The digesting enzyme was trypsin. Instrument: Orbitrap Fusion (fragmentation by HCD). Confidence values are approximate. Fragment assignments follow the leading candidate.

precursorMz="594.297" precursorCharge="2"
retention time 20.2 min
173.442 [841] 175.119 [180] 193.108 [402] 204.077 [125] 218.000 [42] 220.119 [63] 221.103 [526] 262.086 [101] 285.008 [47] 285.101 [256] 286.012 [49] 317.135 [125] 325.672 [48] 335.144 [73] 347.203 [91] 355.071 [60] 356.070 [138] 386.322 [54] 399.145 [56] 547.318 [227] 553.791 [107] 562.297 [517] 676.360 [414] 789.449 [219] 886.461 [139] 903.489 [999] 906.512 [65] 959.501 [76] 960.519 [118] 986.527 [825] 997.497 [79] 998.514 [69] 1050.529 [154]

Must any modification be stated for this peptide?
Yes, the peptide has oxidation on M2.

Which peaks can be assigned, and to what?
y1+ +R 175.119
y3+ +AT 347.203
y5+ +SI 547.318
y6+ +E 676.360
y7+ +I 789.449
y8+ +N 903.489
y9+ +M(+15.99) 1050.529
b2+ +HM(+15.99) 285.101
b3+ +N 399.145
y8-NH3+ 886.461
y9-CH4SO+ 986.527
b2-CH4SO+ 221.103
b3-CH4SO+ 335.144
p-CH4SO++ 562.297

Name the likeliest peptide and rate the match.
* HM(+15.99)NIESIATR	almost certain

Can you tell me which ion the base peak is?
The m/z 903.489 peak is y8+, meaning the last 8 residues (NIESIATR), charge 1+.

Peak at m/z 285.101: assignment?
m/z: 285.101 | Ion: b2+ | Description: the first 2 residues (HM), charge 1+